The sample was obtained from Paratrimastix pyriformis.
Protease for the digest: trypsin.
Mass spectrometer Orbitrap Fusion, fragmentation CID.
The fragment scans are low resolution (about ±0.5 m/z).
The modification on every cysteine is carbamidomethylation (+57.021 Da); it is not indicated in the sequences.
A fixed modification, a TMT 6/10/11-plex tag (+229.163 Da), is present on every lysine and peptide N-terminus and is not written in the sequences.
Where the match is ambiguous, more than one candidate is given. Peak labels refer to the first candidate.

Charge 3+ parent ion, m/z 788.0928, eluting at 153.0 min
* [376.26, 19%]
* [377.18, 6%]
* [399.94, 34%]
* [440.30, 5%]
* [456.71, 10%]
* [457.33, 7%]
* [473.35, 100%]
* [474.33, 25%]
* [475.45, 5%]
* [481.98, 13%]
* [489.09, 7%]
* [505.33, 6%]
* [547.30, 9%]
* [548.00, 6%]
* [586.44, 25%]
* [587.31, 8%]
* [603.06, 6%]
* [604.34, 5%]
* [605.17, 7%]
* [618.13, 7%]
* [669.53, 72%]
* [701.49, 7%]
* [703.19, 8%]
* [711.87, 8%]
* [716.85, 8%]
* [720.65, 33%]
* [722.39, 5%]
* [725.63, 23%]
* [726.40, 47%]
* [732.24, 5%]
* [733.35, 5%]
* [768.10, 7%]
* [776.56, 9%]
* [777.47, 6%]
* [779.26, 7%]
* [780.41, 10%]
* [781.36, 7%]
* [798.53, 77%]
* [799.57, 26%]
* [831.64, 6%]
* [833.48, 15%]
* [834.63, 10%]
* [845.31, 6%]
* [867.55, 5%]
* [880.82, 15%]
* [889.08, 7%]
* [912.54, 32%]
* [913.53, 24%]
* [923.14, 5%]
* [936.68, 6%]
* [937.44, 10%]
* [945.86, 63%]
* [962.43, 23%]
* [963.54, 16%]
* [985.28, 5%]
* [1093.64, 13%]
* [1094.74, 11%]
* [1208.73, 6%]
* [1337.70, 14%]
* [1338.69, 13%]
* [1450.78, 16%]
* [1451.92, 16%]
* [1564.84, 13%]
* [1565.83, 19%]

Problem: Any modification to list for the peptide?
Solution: No, nothing to report.

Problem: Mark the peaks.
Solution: [(376.26, "y1"), (473.35, "y2"), (586.44, "y3"), (701.49, "y4"), (798.53, "y5"), (399.94, "y5++"), (912.54, "y6"), (456.71, "y6++"), (833.48, "b5"), (962.43, "b6"), (481.98, "b6++"), (1093.64, "b7"), (547.30, "b7++"), (1208.73, "b8"), (1337.70, "b9"), (669.53, "b9++"), (1450.78, "b10"), (1564.84, "b11"), (831.64, "b12++"), (889.08, "b13++"), (945.86, "b14++"), (716.85, "b10-H2O++"), (936.68, "b14-H2O++"), (377.18, "y1 M+1"), (474.33, "y2 M+1"), (587.31, "y3 M+1"), (799.57, "y5 M+1"), (834.63, "b5 M+1"), (913.53, "y6 M+1"), (963.54, "b6 M+1"), (1338.69, "b9 M+1"), (1451.92, "b10 M+1")]

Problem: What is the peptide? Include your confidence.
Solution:
  YDIVLEMDEINPDLPK, very high

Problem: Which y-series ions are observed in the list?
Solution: y1, y2, y3, y4, y5 and y6.

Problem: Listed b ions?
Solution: b5, b6, b7, b8, b9, b10, b11, b12, b13 and b14.

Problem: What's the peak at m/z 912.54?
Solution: The peak at m/z 912.54 is the ion y6, which here means the last 6 residues (NPDLPK), charge 1+.